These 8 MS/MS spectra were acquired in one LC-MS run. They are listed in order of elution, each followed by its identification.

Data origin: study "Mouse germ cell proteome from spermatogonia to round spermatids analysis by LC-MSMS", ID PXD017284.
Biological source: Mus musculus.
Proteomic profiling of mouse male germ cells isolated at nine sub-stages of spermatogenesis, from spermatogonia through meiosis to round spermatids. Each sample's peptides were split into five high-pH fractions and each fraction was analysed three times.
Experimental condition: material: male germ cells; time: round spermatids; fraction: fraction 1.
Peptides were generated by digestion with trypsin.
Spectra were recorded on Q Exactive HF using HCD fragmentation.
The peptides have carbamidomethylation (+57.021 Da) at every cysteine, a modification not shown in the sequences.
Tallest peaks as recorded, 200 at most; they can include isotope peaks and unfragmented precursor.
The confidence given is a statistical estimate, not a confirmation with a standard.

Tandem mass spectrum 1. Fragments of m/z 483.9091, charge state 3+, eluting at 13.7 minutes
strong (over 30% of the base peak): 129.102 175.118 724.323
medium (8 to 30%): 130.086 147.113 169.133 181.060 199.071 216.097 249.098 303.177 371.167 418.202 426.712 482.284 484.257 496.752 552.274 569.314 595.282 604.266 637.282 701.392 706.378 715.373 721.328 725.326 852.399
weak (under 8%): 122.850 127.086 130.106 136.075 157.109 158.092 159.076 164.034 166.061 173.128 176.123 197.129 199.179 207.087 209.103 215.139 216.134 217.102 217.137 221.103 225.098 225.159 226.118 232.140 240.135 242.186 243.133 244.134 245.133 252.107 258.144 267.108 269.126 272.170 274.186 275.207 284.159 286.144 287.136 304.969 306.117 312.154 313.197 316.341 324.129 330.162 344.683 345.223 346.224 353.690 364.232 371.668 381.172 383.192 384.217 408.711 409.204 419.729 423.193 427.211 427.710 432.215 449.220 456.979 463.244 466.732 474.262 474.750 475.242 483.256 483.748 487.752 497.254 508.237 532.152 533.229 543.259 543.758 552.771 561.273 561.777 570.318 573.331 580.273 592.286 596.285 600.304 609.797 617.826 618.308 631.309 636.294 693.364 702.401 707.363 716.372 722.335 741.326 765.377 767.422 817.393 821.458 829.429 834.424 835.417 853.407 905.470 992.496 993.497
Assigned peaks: y1 +R (175.118), y2 +V (274.186), y3 +A (345.223), y4 +H (482.284), y5 +S (569.314), y6 +H (706.378), y6++ (353.690), y7 +Q (834.424), y8 +A (905.470), y9 +S (992.496), y9++ (496.752), y10++ +E (561.273), y11++ +L (617.826), b2 +SQ (216.097), y1-H2O (157.109), y1-NH3 (158.092), y6-H2O++ (344.683), y7-NH3 (817.393), y7-H2O++ (408.711), y7-NH3++ (409.204), y9-H2O++ (487.752), y10-H2O++ (552.274), b2-NH3 (199.071), b3-NH3 (312.154), internal-SAQ-H2O (269.126), internal-SAQ (287.136), internal-LES (330.162), y1 iso1 (176.123), b2 iso1 (217.102), y3 iso1 (346.224), y9++ iso1 (497.254), y10-H2O++ iso1 (552.771), y10++ iso1 (561.777), y5 iso1 (570.318), y9 iso1 (993.497)
Sequences that fit: {"SQLESAQHSHAVR": "99%"}
Organism: Mus musculus

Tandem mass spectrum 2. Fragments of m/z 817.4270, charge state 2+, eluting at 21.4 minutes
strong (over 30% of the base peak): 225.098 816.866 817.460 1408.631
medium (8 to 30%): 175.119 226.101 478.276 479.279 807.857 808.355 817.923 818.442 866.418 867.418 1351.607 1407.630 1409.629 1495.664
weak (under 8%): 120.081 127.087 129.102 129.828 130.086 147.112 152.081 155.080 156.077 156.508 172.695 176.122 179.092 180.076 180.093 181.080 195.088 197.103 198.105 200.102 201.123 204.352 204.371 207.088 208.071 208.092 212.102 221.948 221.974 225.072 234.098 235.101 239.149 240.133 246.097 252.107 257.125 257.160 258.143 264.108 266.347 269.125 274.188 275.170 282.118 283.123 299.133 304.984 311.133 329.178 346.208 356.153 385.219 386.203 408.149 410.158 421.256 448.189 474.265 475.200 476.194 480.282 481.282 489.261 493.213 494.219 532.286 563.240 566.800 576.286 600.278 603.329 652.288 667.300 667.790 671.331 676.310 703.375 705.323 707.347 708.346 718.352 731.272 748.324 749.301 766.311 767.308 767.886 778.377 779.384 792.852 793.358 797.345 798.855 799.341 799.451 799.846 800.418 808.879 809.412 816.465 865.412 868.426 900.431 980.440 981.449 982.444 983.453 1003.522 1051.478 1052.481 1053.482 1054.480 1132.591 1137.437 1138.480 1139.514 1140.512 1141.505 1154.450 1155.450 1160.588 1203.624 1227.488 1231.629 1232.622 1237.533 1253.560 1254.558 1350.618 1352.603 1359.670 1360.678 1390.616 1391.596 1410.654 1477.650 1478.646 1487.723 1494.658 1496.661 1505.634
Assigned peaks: y1 +K (147.112), y2 +Q (275.170), y4 +AQ (474.265), y11++ (703.375), y12++ +E (767.886), b6++ (386.203), b7 +E (900.431), b9 +FL (1160.588), b10 +A (1231.629), b11 +Q (1359.670), b12 +Q (1487.723), y1-H2O (129.102), y1-NH3 (130.086), y2-H2O (257.160), y2-NH3 (258.143), y3-H2O (385.219), b11-H2O++ (671.331), a2 (201.123), a9 (1132.591), a10 (1203.624), F immonium (120.081), b10 iso1 (1232.622), b11 iso1 (1360.678)
Sequences that fit: {"VEKEREEFLAQQK": "90%"}
Organism: Mus musculus
Likely co-fragmented peptide: HSGPNSADSANDGFVR, 2+, precursor 815.86. Ions: y1 (175.119), b2 (225.098), y2 (274.188), b3 (282.118), y3 (421.256), y4 (478.276), b5 (493.213), y6 (707.347), b8 (766.311), y7 (778.377), y8 (865.412), y9 (980.440), y10 (1051.478)

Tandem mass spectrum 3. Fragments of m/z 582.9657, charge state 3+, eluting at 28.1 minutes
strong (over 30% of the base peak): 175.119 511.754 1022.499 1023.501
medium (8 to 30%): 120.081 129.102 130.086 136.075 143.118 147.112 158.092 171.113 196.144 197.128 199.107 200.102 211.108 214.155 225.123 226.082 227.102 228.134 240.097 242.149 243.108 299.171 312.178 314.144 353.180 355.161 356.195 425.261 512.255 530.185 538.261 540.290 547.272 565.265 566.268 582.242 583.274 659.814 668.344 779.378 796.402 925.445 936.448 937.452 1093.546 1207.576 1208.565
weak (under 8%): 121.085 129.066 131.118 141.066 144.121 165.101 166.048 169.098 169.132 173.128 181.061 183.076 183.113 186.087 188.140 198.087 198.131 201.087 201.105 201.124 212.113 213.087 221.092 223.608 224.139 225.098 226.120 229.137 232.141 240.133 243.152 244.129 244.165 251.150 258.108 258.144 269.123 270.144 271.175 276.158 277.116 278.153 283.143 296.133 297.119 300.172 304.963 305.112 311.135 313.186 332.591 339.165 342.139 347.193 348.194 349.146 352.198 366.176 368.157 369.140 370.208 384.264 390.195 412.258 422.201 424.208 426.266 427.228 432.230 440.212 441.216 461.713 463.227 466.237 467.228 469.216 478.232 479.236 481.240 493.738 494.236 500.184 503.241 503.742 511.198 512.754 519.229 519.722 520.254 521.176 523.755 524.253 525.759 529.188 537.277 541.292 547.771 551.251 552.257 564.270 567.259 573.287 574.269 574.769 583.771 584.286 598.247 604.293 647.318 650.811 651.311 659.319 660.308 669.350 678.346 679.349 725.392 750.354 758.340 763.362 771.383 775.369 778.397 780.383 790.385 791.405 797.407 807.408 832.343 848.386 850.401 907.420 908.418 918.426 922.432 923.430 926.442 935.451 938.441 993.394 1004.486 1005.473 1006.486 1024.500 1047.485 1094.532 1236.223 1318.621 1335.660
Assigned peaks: y1 +R (175.119), y2 +H (312.178), y3 +L (425.261), y4 +D (540.290), y5 +Q (668.344), y6 +Q (796.402), y7 +E (925.445), y7++ (463.227), y8 +P (1022.499), y8++ (511.754), y9 +A (1093.546), y9++ (547.272), y10 +N (1207.576), y10++ (604.293), b2 +VA (171.113), b3 +Q (299.171), b4 +L (412.258), b7 +QNA (725.392), y1-NH3 (158.092), y6-H2O (778.397), y6-NH3 (779.378), y6-NH3++ (390.195), y8-H2O (1004.486), y8-NH3 (1005.473), y8-NH3++ (503.241), y9-H2O++ (538.261), y11-NH3 (1318.621), y11-H2O++ (659.319), y11-NH3++ (659.814), a2 (143.118), a3 (271.175), internal-AP (169.098), internal-NA (186.087), internal-PE-CO (199.107), internal-AQ (200.102), internal-QL-CO (214.155), internal-PE (227.102), internal-EQ-H2O (240.097), internal-QL (242.149), internal-QN (243.108), internal-LH (251.150), internal-EQ (258.108), internal-AQL (313.186), internal-QNA (314.144), internal-PEQ (355.161), internal-LQN (356.195), internal-DLH (366.176), internal-QLQ (370.208), internal-LQNA (427.228), internal-QDLH (494.236), internal-PEQQD (598.247), a2 iso1 (144.121), internal-AQ iso1 (201.105), internal-QL iso1 (243.152), b3 iso1 (300.172), y3 iso1 (426.266), y8++ iso1 (512.255), y8++ iso2 (512.754), y4 iso1 (541.292), y9++ iso1 (547.771), y5 iso1 (669.350), y6-NH3 iso1 (780.383), y6 iso1 (797.407), y7 iso1 (926.442), y8-NH3 iso1 (1006.486), y8 iso1 (1023.501), y8 iso2 (1024.500)
Sequences that fit: {"VAQLQNAPEQQDLHR": "99%"}
Organism: Mus musculus
Likely co-fragmented peptide: VQEQLSMAEK, 2+, precursor 581.79. Ions: y1 (147.112), b2 (228.134), y3 (347.193), y4 (478.232), y5 (565.265), y6 (678.346), y8 (935.451)

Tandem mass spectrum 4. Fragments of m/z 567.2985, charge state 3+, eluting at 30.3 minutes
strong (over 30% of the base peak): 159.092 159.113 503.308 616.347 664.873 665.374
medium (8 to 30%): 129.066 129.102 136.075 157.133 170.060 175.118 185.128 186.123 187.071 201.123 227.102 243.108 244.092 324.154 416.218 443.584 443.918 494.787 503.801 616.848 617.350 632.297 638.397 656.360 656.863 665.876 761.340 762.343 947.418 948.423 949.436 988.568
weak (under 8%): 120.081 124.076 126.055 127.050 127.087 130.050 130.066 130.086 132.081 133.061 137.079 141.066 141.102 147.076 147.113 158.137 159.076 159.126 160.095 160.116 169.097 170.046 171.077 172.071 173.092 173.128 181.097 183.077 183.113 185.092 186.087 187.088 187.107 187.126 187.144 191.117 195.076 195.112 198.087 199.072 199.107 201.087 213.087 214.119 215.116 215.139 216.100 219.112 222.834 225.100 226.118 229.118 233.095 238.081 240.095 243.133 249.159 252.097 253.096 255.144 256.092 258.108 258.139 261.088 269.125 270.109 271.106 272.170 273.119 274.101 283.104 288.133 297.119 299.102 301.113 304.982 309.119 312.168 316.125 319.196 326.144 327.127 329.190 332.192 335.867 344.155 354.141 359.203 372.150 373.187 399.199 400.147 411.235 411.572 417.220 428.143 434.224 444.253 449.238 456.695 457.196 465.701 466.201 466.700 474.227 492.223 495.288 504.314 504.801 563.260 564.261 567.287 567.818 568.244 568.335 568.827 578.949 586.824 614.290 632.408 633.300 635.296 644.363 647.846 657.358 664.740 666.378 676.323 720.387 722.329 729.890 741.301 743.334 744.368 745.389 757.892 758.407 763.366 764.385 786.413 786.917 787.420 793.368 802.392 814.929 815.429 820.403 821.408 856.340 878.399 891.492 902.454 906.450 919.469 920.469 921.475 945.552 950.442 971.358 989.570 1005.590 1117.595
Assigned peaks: y1 +R (175.118), y2 +P (272.170), y3 +G (329.190), y6 +PVL (638.397), y10 (1005.590), y12++ +PE (616.347), y13++ +P (664.873), y16++ +GGE (786.413), y17++ +G (814.929), b2 +AG (129.066), b3 +G (186.087), b4 +G (243.108), b5 +E (372.150), y2-NH3 (255.144), y3-NH3 (312.168), y10-NH3 (988.568), y10-NH3++ (494.787), y13-NH3++ (656.360), y14-H2O++ (720.387), b4-H2O (225.100), b5-H2O (354.141), a5 (344.155), internal-GGG (172.071), internal-GGE (244.092), internal-GGGE (301.113), internal-EPP (324.154), y10-NH3++ iso1 (495.288), y12++ iso1 (616.848), y12++ iso2 (617.350), y13-NH3++ iso1 (656.863), y13++ iso1 (665.374), y13++ iso2 (665.876), y13++ iso3 (666.378), y16++ iso1 (786.917), y16++ iso2 (787.420), y17++ iso1 (815.429), y10-NH3 iso1 (989.570)
Sequences that fit: {"AGGGEPPEPGGRPVLGPR": "99%"}
Organism: Mus musculus
Likely co-fragmented peptide: NVVGTDLDTAK, 2+, precursor 566.79. Ions: y1 (147.113), b2 (214.119), y3 (319.196), y4 (434.224), y8 (820.403), y9 (919.469)

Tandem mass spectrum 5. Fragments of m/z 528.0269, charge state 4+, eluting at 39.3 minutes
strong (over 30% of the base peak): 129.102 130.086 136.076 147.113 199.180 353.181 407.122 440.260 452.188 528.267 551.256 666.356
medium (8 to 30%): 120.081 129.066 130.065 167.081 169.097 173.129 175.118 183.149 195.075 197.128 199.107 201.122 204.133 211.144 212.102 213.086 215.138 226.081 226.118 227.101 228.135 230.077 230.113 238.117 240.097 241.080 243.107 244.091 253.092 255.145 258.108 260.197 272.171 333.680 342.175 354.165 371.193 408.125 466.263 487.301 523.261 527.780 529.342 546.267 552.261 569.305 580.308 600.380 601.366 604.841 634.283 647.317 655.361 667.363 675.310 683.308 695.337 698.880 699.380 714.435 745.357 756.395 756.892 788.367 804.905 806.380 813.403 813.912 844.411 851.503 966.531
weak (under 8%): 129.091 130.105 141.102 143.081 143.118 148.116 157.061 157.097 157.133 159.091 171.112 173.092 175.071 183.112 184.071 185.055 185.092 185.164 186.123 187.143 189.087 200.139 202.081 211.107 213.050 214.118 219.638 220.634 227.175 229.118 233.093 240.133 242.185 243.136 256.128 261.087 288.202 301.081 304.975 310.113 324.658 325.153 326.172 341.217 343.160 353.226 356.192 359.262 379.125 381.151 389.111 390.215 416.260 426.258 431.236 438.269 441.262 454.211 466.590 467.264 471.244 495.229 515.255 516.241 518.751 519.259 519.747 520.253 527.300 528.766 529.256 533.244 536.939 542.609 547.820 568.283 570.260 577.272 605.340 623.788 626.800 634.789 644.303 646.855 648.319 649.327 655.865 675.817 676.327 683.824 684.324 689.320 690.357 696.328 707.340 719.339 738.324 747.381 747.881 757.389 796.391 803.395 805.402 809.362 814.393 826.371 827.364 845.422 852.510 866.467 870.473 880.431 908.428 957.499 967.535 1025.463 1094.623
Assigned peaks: y1 +K (147.113), y2 +I (260.197), y3 +V (359.262), y5 +NQ (601.366), y7 +HL (851.503), y7++ (426.258), y8 +D (966.531), y9 +K (1094.623), y9++ (547.820), y10++ +N (604.841), y11++ +T (655.361), y12++ +S (698.880), y13++ +D (756.395), y14+++ +N (542.609), y15+++ +I (580.308), b2 +QE (258.108), b3 +L (371.193), y1-H2O (129.102), y1-NH3 (130.086), y2-H2O (242.185), y11-NH3++ (646.855), y13-H2O++ (747.381), y13-NH3++ (747.881), y14-NH3++ (804.905), b2-H2O (240.097), b2-NH3 (241.080), b3-H2O (353.181), b3-NH3 (354.165), b6-H2O (695.337), b12-H2O++ (689.320), a2 (230.113), internal-LIN (341.217), internal-NQV (342.175), internal-IND (343.160), internal-LNQ (356.192), internal-NKDH (495.229), y1-H2O iso1 (130.105), y1 iso1 (148.116), y10++ iso1 (605.340), y11++ iso1 (655.865), y12++ iso1 (699.380), y13++ iso1 (756.892), y13++ iso2 (757.389), y14-NH3++ iso1 (805.402), y7 iso1 (852.510), y8 iso1 (967.535)
Sequences that fit: {"QELINDSTNKDHLNQVIK": "99%"}
Organism: Mus musculus
Likely co-fragmented peptide: DHGAAVPASLPEPAPR, 3+, precursor 528.94. Ions: y1 (175.118), b2 (253.092), y2 (272.171), b3 (310.113), b4 (381.151), y4 (440.260), b5 (452.188), b6 (551.256), y5 (569.305), y6 (666.356), b9 (806.380), y8 (866.467)

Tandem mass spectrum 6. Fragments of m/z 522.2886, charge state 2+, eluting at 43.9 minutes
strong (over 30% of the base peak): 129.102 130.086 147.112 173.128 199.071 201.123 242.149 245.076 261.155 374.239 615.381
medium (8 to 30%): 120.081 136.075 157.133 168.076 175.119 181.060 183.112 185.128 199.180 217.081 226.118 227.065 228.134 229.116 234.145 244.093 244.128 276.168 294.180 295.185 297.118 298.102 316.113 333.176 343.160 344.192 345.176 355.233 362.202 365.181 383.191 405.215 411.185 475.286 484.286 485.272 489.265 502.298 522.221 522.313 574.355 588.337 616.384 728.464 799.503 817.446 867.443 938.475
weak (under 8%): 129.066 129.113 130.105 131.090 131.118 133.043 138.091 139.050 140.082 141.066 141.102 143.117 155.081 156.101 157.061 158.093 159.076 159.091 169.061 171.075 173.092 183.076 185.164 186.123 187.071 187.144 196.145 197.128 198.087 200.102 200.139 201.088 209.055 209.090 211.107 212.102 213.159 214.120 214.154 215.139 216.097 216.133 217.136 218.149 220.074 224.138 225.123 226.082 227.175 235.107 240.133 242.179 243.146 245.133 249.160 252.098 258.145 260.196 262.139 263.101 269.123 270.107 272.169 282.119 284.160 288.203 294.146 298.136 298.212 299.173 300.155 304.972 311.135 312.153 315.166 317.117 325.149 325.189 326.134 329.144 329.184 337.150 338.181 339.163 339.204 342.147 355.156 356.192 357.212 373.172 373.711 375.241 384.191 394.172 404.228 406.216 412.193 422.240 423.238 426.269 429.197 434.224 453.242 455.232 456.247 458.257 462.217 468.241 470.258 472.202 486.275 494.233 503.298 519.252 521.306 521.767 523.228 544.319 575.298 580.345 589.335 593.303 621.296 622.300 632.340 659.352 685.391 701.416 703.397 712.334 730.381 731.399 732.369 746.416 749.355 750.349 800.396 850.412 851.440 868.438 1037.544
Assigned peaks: y1 +K (147.112), y2 +N (261.155), y3 +L (374.239), y4 +Q (502.298), y5 +I (615.381), y6 +L (728.464), y7 +A (799.503), b2 +ED (245.076), b3 +A (316.113), b4 +L (429.197), y1-H2O (129.102), y1-NH3 (130.086), y2-H2O (243.146), y2-NH3 (244.128), y3-NH3 (357.212), y4-H2O (484.286), y4-NH3 (485.272), b2-H2O (227.065), b3-H2O (298.102), b4-H2O (411.185), a2 (217.081), internal-ALI (298.212), internal-DAL (300.155), internal-LIQ (355.233), internal-QLN (356.192), internal-ALIQ (426.269), y1-H2O iso1 (130.105), y1-NH3 iso1 (131.090), y2-NH3 iso1 (245.133), b3 iso1 (317.117), y3 iso1 (375.241), b4-H2O iso1 (412.193), y4-NH3 iso1 (486.275), y4 iso1 (503.298), y5 iso1 (616.384)
Sequences that fit: {"EDALIQLNK": "99%"}
Organism: Mus musculus
Likely co-fragmented peptide: SLEAQVAHADQQLR, 3+, precursor 522.60. Ions: y1 (175.119), b2 (201.123), y2 (288.203), y4 (544.319), y6 (730.381), y7 (867.443), y8 (938.475), y9 (1037.544)

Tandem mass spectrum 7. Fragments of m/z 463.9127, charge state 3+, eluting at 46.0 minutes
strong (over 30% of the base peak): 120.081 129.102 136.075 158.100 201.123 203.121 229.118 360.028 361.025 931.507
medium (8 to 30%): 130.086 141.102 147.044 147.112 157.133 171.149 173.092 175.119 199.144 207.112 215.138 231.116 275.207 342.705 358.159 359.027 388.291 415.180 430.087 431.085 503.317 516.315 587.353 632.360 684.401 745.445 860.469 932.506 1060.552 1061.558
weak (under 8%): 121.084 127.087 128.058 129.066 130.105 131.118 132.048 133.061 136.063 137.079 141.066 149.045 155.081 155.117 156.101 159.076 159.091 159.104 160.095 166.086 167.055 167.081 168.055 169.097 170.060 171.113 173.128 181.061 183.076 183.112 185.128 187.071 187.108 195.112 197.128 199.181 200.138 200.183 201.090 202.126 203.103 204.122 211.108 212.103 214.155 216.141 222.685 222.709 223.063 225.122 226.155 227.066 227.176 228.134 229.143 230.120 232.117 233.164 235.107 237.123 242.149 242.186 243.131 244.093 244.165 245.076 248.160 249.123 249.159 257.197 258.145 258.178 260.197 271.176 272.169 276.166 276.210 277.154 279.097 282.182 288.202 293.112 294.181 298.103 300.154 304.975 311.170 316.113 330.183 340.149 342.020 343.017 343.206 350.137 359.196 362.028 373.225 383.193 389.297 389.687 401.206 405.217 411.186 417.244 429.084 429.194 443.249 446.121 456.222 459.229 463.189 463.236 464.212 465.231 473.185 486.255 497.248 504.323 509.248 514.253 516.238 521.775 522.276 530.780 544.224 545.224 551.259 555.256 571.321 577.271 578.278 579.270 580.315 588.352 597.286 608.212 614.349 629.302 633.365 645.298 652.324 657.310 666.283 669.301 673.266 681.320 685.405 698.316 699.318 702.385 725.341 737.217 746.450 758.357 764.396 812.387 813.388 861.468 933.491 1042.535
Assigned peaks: y1 +K (147.112), y2 +K (275.207), y3 +I (388.291), y4 +D (503.317), y5 +E (632.360), y6 +I (745.445), y6++ (373.225), y7 +D (860.469), y8 +A (931.507), y9 +E (1060.552), y9++ (530.780), y10++ +V (580.315), b2 +MV (231.116), b3 +V (330.183), b4 +E (459.229), y1-H2O (129.102), y1-NH3 (130.086), y2-H2O (257.197), y2-NH3 (258.178), y5-H2O (614.349), y9-H2O (1042.535), y9-H2O++ (521.775), a2 (203.121), internal-EAD-H2O (298.103), internal-VEA (300.154), internal-EAD (316.113), internal-DIE-H2O (340.149), internal-DIE (358.159), internal-VEAD (415.180), internal-EADI (429.194), internal-DIED (473.185), internal-EDIK (486.255), y1-H2O iso1 (130.105), a2 iso1 (204.122), b2 iso1 (232.117), y2 iso1 (276.210), y3 iso1 (389.297), y4 iso1 (504.323), y9-H2O++ iso1 (522.276), y5 iso1 (633.365), y6 iso1 (746.450), y7 iso1 (861.468), y8 iso1 (932.506), y9 iso1 (1061.558)
Sequences that fit: {"MVVEADIEDIKK": "99%"}
Organism: Mus musculus

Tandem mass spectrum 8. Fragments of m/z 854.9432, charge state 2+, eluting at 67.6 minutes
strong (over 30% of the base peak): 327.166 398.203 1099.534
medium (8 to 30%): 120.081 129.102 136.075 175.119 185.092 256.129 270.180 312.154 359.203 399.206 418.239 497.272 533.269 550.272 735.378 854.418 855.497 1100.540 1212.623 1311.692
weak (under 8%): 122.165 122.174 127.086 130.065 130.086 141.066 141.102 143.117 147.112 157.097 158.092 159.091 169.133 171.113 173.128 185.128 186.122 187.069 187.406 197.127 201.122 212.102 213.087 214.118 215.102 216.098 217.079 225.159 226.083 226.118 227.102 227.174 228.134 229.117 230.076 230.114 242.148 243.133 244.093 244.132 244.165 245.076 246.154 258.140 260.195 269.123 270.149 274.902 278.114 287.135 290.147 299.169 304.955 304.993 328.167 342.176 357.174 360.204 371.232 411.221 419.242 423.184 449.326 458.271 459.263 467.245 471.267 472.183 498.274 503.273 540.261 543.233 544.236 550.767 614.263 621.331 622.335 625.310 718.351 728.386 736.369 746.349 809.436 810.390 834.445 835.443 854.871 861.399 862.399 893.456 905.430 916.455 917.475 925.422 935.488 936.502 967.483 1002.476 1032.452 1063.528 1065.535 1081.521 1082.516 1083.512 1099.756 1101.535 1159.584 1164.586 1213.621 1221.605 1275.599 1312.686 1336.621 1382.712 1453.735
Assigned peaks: y1 +R (175.119), y4 +GVS (418.239), y5 +D (533.269), y9 (905.430), y10 +P (1002.476), y11 +P (1099.534), y11++ (550.272), y12 +I (1212.623), y13 +V (1311.692), b2 +(+42.01)-AA (185.092), b3 +A (256.129), b4 +A (327.166), b5 +A (398.203), b6 +V (497.272), y1-NH3 (158.092), y11-H2O (1081.521), a2 (157.097), a3 (228.134), a4 (299.169), internal-AV-CO (143.117), internal-AV (171.113), internal-LD-CO (201.122), internal-AAA (214.118), internal-LD (229.117), internal-AAV (242.148), b4 iso1 (328.167), b5 iso1 (399.206), y4 iso1 (419.242), b6 iso1 (498.274), y11-H2O iso1 (1082.516), y11-H2O iso2 (1083.512), y11 iso1 (1100.540), y11 iso2 (1101.535), y12 iso1 (1213.621), y13 iso1 (1312.686)
Sequences that fit: {"(+42.01)-AAAAAVIPPSGLDDGVSR": "99%"}
Organism: Mus musculus